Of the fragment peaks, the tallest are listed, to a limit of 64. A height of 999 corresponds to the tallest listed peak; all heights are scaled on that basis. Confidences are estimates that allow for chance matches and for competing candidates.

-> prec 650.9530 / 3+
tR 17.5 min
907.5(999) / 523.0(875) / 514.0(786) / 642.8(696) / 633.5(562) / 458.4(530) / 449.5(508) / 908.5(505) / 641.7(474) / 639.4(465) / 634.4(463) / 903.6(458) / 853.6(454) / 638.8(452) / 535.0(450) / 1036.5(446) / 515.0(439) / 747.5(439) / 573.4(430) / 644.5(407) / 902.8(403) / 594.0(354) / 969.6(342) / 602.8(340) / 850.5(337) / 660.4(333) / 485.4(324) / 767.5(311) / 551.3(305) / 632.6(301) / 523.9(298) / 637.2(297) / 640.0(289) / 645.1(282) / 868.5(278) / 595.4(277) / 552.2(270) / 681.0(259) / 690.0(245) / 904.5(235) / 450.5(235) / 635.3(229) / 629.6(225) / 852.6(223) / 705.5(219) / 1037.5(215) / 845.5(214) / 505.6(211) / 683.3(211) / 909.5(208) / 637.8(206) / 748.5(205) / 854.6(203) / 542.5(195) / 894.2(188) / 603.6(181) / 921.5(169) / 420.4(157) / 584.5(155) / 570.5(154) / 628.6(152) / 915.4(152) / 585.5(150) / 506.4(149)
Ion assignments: 458.4 [b8^2+ or y4-H2O], 523.0 [b9^2+], 551.3 [b10^2+], 573.4 [y5], 584.5 [y11^2+], 602.8 [b11^2+], 645.1 [parent-H2O^3+], 660.4 [y6], 683.3 [b6], 690.0 [b13^2+ or y13-H2O^2+], 747.5 [y7], 748.5 [y7 iso1], 850.5 [y8], 853.6 [b16^2+], 902.8 [b17^2+], 907.5 [y9], 908.5 [y9 iso1], 915.4 [b8], 1036.5 [y10], 1037.5 [y10 iso1]
Best match: AM(ox)HQAQTMEGCSSPMVVK
Certainty: 65%
Close rivals: AMHQAQTM(ox)EGCSSPMVVK (35%)
Same sequence; the site is what is uncertain.
From protein: CUGBP Elav-like family member 1 (CELF1, Q92879) | Position in protein: 167-184 | Neutral mass: 1949.837 Da

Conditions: Species sampled: Homo sapiens. GFP-trap immunoprecipitation of GFP-CELF1, SDS-PAGE gel excision (50-120 kDa), trypsin or chymotrypsin digestion; nano-LC C18 45 min gradient, Orbitrap Fusion Lumos DDA top 30, CID ion trap MS/MS; Mascot search with phospho and GlyGly modifications. Experimental condition: strain: MCF-10A; material: cells, GFP-CELF1 immunoprecipitate gel band; genotype: overexpression of GFP-tagged wild-type CELF1; extract: trypsin digest. Proteolysis: trypsin. The instrument was Orbitrap Fusion Lumos, and the fragmentation method was CID. MS2 resolution: low (0.5 m/z tolerance).